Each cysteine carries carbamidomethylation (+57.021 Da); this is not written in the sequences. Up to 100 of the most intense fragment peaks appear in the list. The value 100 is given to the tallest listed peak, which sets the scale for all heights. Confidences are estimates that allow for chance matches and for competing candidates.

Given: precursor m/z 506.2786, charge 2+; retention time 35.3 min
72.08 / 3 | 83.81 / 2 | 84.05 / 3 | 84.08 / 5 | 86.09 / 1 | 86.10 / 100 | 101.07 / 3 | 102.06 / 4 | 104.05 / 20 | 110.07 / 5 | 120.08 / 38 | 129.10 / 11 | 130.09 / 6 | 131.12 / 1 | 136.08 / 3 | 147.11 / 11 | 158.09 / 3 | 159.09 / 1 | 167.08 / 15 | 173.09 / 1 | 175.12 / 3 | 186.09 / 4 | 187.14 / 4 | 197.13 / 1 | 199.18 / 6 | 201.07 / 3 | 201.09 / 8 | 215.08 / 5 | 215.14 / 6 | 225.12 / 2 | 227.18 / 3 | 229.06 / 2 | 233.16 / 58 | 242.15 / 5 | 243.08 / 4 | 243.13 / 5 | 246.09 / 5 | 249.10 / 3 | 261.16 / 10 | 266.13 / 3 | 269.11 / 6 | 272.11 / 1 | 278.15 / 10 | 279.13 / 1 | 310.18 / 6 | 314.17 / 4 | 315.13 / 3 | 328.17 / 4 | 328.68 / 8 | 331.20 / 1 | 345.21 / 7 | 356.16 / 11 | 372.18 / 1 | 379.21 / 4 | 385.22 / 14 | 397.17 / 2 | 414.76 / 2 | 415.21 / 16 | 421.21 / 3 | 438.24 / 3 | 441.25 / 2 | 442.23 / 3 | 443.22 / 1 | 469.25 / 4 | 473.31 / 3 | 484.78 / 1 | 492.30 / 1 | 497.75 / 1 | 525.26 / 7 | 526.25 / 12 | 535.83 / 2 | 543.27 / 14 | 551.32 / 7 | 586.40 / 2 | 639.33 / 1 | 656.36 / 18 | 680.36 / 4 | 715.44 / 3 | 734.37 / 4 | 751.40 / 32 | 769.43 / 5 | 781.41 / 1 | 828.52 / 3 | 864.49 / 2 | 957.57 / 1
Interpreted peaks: {"immonium E-H2O": 84.05, "immonium K-NH3": 84.08, "immonium L/I": 86.10, "immonium Q": 101.07, "immonium E": 102.06, "immonium F": 120.08, "y1-H2O": 129.10, "y1-NH3": 130.09, "immonium Y": 136.08, "y1": 147.11, "int(AE-CO)": 173.09, "int(AE)": 201.09, "int(EL-CO)": 215.14, "int(EL-H2O)": 225.12, "a2": 233.16, "int(LQ)": 242.15, "int(EL)": 243.13, "b2": 261.16, "y2": 310.18, "int(IAE)": 314.17, "y3-NH3": 421.21, "y3": 438.24, "y4": 551.32, "y5": 680.36, "y6-NH3": 734.37, "y6": 751.40, "y7": 864.49}
Possible sequences:
#1 FIAELQYK | near certain
Calculated monoisotopic mass: 1010.5437 Da; Share of listed intensity explained: 56%; Bond coverage: 7 of 7; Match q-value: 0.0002; Protein match: Prolyl endopeptidase (PSYICH_LOCUS4274, A0A9P0CJ77); Protein's organism: Psylliodes chrysocephalus; Precursor neutral mass: 1010.543 Da
Further peaks fit a co-eluting peptide: MNAEIEIELKPTK/3 at m/z 505.94, with b2 246.09, y3 345.21, y4 473.31, y5 586.40, y6 715.44, y7 828.52, y8 957.57

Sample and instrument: Species sampled: Psylliodes chrysocephalus. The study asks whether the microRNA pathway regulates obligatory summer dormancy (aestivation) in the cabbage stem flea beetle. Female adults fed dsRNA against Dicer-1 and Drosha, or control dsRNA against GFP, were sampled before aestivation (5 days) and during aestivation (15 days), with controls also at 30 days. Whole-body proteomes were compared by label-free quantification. Experimental condition: material: whole body, adult females (pool of 4). Digestion was done with trypsin. Setup: Q Exactive, HCD.